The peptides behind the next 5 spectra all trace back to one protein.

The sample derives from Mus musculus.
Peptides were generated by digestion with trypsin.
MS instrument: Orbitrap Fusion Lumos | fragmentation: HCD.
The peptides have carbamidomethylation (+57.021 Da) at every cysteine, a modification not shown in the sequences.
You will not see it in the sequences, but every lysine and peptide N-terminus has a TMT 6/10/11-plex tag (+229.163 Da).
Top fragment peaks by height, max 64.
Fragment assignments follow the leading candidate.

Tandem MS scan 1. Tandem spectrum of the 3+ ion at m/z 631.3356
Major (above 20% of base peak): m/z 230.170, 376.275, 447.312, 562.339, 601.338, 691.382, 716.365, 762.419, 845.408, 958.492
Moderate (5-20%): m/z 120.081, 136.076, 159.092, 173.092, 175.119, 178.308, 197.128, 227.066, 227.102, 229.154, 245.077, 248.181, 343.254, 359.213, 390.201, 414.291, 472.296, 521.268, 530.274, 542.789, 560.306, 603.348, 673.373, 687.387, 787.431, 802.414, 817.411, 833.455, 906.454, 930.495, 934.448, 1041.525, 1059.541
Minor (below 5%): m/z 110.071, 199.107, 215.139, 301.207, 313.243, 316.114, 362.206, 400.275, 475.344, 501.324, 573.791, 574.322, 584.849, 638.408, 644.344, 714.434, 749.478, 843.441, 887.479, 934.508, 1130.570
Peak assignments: 376.275 -> y1 | 447.312 -> y2 | 562.339 -> y3 | 691.382 -> y4 | 762.419 -> y5 | 833.455 -> y6 | 934.508 -> y7 | 359.213 -> b1 | 472.296 -> b2 | 601.338 -> b3 | 716.365 -> b4 | 845.408 -> b5 | 958.492 -> b6 | 1059.541 -> b7 | 1130.570 -> b8 | 673.373 -> y4-H2O | 1041.525 -> b7-H2O | 817.411 -> a5 | 930.495 -> a6 | 173.092 -> internal TA | 197.128 -> internal LT-H2O | 215.139 -> internal LT | 227.066 -> internal ED-H2O | 245.077 -> internal ED | 316.114 -> internal AED | 230.170 -> whole tag
Interpretation: ELEDELTAAEDAK - 0.99

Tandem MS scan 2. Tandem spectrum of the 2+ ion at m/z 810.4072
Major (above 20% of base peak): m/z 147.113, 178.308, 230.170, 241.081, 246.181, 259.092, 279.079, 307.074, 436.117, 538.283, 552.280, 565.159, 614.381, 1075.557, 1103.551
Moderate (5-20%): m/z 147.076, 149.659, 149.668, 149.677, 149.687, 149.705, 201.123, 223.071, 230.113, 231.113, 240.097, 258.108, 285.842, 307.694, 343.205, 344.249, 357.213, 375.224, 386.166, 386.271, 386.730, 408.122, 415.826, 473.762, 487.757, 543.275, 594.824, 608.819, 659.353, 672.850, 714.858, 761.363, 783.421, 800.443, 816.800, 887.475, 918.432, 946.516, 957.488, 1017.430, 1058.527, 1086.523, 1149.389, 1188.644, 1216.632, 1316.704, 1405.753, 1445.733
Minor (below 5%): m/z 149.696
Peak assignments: 147.076 -> y1 | 386.271 -> b1 | 614.381 -> b3 | 800.443 -> b5 | 887.475 -> b6 | 487.757 -> b7++ | 1103.551 -> b8 | 552.280 -> b8++ | 1216.632 -> b9 | 608.819 -> b9++ | 672.850 -> b10++ | 258.108 -> y2-H2O | 259.092 -> y2-NH3 | 386.166 -> y3-H2O | 783.421 -> b5-NH3 | 957.488 -> b7-NH3 | 1086.523 -> b8-NH3 | 543.275 -> b8-H2O++ | 1075.557 -> a8 | 1188.644 -> a9 | 230.170 -> whole tag
Interpretation: RLDGESSELQEQ - 0.99

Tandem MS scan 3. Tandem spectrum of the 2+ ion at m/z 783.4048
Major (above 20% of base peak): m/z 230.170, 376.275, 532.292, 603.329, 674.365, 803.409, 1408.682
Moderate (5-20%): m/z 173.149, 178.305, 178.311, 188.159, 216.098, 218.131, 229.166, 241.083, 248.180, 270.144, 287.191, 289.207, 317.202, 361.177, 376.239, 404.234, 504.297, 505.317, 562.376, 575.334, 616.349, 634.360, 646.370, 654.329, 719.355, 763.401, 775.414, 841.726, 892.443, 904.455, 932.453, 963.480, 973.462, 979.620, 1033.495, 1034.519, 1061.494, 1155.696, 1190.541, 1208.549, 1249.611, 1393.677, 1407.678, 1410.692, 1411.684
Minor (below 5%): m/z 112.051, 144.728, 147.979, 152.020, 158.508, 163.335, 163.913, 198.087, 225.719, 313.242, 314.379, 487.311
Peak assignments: 376.275 -> y1 | 505.317 -> y2 | 634.360 -> y3 | 763.401 -> y4 | 892.443 -> y5 | 963.480 -> y6 | 1034.519 -> y7 | 1249.611 -> y9 | 317.202 -> b1 | 404.234 -> b2 | 532.292 -> b3 | 603.329 -> b4 | 674.365 -> b5 | 803.409 -> b6 | 932.453 -> b7 | 1061.494 -> b8 | 1190.541 -> b9 | 487.311 -> y2-H2O | 616.349 -> y3-H2O | 289.207 -> a1 | 376.239 -> a2 | 504.297 -> a3 | 575.334 -> a4 | 646.370 -> a5 | 775.414 -> a6 | 904.455 -> a7 | 1033.495 -> a8 | 198.087 -> internal SQ-H2O | 216.098 -> internal SQ | 230.170 -> whole tag
Interpretation: SSQAAEEEEK - 0.99

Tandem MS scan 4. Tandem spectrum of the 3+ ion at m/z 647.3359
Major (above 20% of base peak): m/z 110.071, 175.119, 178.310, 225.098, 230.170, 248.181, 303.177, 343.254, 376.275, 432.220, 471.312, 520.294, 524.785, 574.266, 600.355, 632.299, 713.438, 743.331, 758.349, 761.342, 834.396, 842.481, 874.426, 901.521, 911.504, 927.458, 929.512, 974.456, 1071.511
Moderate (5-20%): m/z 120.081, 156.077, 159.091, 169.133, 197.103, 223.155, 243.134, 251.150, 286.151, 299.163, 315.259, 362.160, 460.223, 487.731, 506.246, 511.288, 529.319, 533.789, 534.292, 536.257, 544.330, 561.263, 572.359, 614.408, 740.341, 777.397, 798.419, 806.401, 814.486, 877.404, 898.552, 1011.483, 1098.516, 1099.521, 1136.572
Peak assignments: 175.119 -> y1 | 303.177 -> y3 | 432.220 -> y4 | 561.263 -> y5 | 632.299 -> y6 | 761.342 -> y7 | 874.426 -> y8 | 1011.483 -> y9 | 506.246 -> y9++ | 1098.516 -> y10 | 343.254 -> b1 | 471.312 -> b2 | 600.355 -> b3 | 713.438 -> b4 | 842.481 -> b5 | 929.512 -> b6 | 533.789 -> b7++ | 286.151 -> y3-NH3 | 743.331 -> y7-H2O | 911.504 -> b6-H2O | 524.785 -> b7-H2O++ | 315.259 -> a1 | 572.359 -> a3 | 814.486 -> a5 | 901.521 -> a6 | 197.103 -> internal SH-CO | 223.155 -> internal HL-CO | 225.098 -> internal SH | 243.134 -> internal EL | 251.150 -> internal HL | 110.071 -> immonium H | 230.170 -> whole tag | 534.292 -> b7++ 13C | 1099.521 -> y10 13C
Interpretation: IQELESHLEAEEGAR - 0.99

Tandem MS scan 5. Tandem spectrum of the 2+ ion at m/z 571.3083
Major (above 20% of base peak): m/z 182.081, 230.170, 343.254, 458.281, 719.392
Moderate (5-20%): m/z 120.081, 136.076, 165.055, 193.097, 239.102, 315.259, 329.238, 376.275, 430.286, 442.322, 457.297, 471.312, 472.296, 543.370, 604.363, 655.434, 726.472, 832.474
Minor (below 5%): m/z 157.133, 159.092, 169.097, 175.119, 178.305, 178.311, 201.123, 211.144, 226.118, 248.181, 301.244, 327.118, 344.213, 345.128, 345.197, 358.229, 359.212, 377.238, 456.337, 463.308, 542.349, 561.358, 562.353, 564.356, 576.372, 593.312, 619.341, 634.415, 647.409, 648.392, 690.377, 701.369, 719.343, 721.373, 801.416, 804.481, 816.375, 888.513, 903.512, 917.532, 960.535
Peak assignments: 182.081 -> y1 | 239.102 -> y2 | 343.254 -> b1 | 457.297 -> b2 | 604.363 -> b3 | 719.392 -> b4 | 832.474 -> b5 | 903.512 -> b6 | 960.535 -> b7 | 315.259 -> a1 | 576.372 -> a3 | 804.481 -> a5 | 120.081 -> immonium F | 136.076 -> immonium Y | 230.170 -> whole tag
Interpretation: INFDIAGY - 0.99

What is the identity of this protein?
Myosin-14 (Myh14, Q6URW6).